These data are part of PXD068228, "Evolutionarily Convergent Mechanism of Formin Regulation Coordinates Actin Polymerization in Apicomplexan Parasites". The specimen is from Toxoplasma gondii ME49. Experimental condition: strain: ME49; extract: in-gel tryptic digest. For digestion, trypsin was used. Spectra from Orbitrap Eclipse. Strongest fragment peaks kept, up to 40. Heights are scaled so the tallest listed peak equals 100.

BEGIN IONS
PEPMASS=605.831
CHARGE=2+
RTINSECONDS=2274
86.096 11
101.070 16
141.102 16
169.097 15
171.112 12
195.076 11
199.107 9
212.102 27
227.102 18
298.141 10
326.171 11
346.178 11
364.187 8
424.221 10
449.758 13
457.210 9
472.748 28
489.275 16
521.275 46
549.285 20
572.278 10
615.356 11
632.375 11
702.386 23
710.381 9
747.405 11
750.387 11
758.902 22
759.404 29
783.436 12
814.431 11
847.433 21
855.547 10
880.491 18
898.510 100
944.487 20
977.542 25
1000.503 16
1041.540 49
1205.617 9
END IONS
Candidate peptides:
1) NPTPVSAVVGNR 90%
Elemental formula: C51H87N17O17
Share of listed intensity explained: 27%
Bonds covered: 4 of 11
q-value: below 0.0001
Species: Toxoplasma gondii
Residues whose order the peaks leave open: N1-P2, P4-V5, A7-R12
Assignments:
898.510	y9
212.102	b2
702.386	y7
880.491	y9-H2O
449.758	y9++
615.356	y6
195.076	b2-NH3